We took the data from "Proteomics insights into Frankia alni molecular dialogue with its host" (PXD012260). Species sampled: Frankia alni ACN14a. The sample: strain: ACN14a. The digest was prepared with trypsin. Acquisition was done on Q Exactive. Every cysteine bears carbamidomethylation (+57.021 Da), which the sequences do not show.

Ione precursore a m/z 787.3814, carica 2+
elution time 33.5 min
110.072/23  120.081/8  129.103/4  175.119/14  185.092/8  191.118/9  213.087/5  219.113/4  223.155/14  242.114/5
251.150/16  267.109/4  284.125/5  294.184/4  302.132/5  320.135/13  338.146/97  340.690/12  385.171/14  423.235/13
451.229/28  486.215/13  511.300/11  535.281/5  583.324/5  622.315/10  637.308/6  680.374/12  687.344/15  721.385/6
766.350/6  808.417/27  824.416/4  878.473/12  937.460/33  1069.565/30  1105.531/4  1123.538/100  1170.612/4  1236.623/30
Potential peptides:
  AEHIWESVSSATTR: 99%
Molecular formula: C67H104N20O24
Bonds covered: 9 of 13
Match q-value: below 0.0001
From protein: Pup--protein ligase (pafA, Q0RLT2)
Position in protein: 172-185
Neutral mass: 1572.748 Da
Stretches of unproven order: A1-E2, S10-T13
Explained peaks: imm H (110.072); y1 (175.119); internal HI-CO (223.155); internal HI (251.150); internal EH (267.109); b3-H2O (320.135); b3 (338.146); a4 (423.235); b4 (451.229); y5 (535.281); y6 (622.315); b5 (637.308); y12++ (687.344); y7 (721.385); b6 (766.350); y8 (808.417); y9 (937.460); y10-H2O (1105.531); y10 (1123.538); y11 (1236.623)